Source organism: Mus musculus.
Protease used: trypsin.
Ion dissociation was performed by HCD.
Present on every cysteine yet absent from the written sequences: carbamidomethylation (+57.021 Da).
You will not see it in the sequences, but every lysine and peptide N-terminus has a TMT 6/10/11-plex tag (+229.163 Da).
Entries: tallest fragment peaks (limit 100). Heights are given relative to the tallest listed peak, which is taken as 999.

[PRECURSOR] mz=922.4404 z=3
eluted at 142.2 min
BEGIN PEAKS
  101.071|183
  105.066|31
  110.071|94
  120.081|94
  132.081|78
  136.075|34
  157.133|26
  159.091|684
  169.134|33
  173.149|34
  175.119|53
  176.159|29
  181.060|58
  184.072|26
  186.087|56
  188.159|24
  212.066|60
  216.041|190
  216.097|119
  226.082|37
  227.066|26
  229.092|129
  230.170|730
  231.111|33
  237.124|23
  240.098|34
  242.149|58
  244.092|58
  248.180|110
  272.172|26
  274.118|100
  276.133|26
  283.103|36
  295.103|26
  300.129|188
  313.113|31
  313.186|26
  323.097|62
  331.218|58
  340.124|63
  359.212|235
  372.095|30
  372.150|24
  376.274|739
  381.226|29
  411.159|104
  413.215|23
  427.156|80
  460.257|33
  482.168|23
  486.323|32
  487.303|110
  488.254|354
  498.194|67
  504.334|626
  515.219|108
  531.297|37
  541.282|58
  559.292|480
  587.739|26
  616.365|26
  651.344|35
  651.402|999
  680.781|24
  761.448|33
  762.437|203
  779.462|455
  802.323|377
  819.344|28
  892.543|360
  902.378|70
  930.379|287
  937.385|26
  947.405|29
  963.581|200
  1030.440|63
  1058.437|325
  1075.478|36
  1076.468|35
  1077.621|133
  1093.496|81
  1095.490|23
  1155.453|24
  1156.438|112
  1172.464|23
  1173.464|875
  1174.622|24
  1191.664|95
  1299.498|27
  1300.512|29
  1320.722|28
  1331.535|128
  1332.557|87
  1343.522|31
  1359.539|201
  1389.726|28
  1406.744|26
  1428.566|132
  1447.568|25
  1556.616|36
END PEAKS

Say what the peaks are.
376.274 (y1 +K) | 504.334 (y2 +Q) | 651.402 (y3 +F) | 779.462 (y4 +Q) | 892.543 (y5 +L) | 963.581 (y6 +A) | 1077.621 (y7 +N) | 1191.664 (y8 +N) | 1406.744 (y10 +SQ) | 359.212 (b1 +E) | 488.254 (b2 +E) | 559.292 (b3 +A) | 802.323 (b4 +Y[+79.9663]) | 930.379 (b5 +Q) | 1058.437 (b6 +Q) | 1173.464 (b7 +D) | 1359.539 (b8 +W) | 486.323 (y2-H2O) | 487.303 (y2-NH3) | 761.448 (y4-H2O) | 762.437 (y4-NH3) | 1389.726 (y10-NH3) | 1095.490 (y15-NH3^2) | 541.282 (b3-H2O) | 1155.453 (b7-H2O) | 1156.438 (b7-NH3) | 1428.566 (b9-H2O) | 1556.616 (b10-H2O) | 331.218 (a1) | 460.257 (a2) | 531.297 (a3) | 902.378 (a5) | 1030.440 (a6) | 186.087 (internal-NA) | 216.097 (internal-SQ) | 229.092 (internal-NN) | 242.149 (internal-LQ) | 244.092 (internal-QD) | 274.118 (internal-WS) | 276.133 (internal-QF) | 300.129 (internal-NNA) | 313.186 (internal-ALQ) | 372.095 (internal-Y[+79.9663]Q) | 372.150 (internal-QQD) | 413.215 (internal-NNAL) | 101.071 (Q immonium) | 120.081 (F immonium) | 136.075 (Y immonium) | 159.091 (W immonium) | 216.041 (Y(ph) immonium) | 230.170 (intact tag)

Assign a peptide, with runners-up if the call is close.
EEAY[+79.9663]QQDWSQNNALQFQK
Estimated probability: 0.99